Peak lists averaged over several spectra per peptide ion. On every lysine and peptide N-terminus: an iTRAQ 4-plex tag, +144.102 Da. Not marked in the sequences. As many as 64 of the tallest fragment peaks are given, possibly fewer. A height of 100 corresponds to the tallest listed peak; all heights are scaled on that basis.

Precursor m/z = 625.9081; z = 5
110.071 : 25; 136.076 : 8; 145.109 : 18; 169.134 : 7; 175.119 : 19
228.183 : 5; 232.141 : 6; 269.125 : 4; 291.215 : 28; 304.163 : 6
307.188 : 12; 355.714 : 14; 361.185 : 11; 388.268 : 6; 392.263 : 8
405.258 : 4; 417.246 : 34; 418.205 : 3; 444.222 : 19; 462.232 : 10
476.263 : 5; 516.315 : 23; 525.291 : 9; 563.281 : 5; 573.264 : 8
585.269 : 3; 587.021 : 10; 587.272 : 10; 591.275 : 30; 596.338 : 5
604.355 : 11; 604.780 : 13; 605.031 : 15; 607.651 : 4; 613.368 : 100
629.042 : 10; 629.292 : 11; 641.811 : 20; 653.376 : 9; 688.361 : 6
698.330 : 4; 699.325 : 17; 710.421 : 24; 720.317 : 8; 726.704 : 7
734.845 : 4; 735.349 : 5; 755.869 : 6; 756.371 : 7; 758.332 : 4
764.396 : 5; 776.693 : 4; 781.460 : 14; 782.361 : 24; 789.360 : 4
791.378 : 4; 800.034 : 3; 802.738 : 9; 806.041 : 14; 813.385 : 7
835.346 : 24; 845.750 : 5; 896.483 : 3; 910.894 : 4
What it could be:
* SETEEDLDLERDEDKHDAPPVIER: 99%
PTMs: only the fixed ones; Molecular formula: C125[13C]6H209N35[15N]2O51; Calculated mass: 3124.5040 Da; Share of listed intensity explained: 68%; Backbone bonds with an ion: 19 of 23; Residues whose order the peaks leave open: L9-E10, R11-D14
Peak identities:
- y1, 175.119
- y2, 304.163
- y3, 417.246
- y4, 516.315
- y5, 613.368
- y5++, 307.188
- y6, 710.421
- y6++, 355.714
- y7, 781.460
- y8, 896.483
- y10++, 653.376
- y14+++, 607.651
- y16+++, 688.361
- y17+++, 726.704
- y18+++, 764.396
- y19+++, 802.738
- y20+++, 845.750
- b1, 232.141
- b2, 361.185
- b3, 462.232
- b4, 591.275
- b5, 720.317
- b6, 835.346
- b14++, 910.894
- b15+++, 698.330
- b17+++, 782.361
- b18+++, 806.041
- y5-NH3, 596.338
- b3-H2O, 444.222
- b4-H2O, 573.264
- a4, 563.281
- internal DKH, 525.291
- H immonium, 110.071
- tag ion, 145.109

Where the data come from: In terms of species, the sample is from Plasmodium falciparum. Precursors were fragmented using HCD.